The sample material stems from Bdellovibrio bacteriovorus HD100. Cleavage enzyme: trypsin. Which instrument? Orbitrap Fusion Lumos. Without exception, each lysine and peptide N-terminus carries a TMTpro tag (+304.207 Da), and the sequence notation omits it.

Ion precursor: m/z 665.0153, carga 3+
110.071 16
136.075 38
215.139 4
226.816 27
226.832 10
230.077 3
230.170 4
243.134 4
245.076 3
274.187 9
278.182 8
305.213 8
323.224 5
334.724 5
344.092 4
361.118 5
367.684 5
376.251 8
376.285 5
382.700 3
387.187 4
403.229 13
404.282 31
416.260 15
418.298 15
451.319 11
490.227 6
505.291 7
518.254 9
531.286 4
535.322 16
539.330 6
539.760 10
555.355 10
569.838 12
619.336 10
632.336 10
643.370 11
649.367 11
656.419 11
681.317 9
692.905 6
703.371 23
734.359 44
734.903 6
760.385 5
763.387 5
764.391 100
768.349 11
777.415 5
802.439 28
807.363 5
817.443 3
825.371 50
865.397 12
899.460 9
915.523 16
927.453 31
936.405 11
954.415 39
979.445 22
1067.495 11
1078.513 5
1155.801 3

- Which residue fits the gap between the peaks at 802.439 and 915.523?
  Delta = 113.084; match: leucine or isoleucine (L/I) (residue mass 113.084).

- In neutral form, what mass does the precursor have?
  From (m/z − 1.00728) × 3 we get 1992.024 Da.

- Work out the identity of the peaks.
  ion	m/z
y4	416.260
y5	531.286
y6	632.336
y7	703.371
y8	802.439
y9	915.523
b1	376.251
b2	505.291
b3	619.336
b4	734.359
b5	865.397
b6	979.445
b7	1078.513
internal-NDM	361.118
internal-VATD	387.187
whole tag	305.213

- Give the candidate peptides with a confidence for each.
  AENDMNVLVATDVAAR
Match confidence: 99%
Likely co-fragmented peptide: VMNDYLEGSYDEVR, 3+, precursor 665.32. Ions: y2 274.187, y3 403.229, y4 518.254, b2 535.322, b3 649.367, y5 681.317, b4 764.391, y6 768.349, y7 825.371, b5 927.453, y8 954.415, y9 1067.495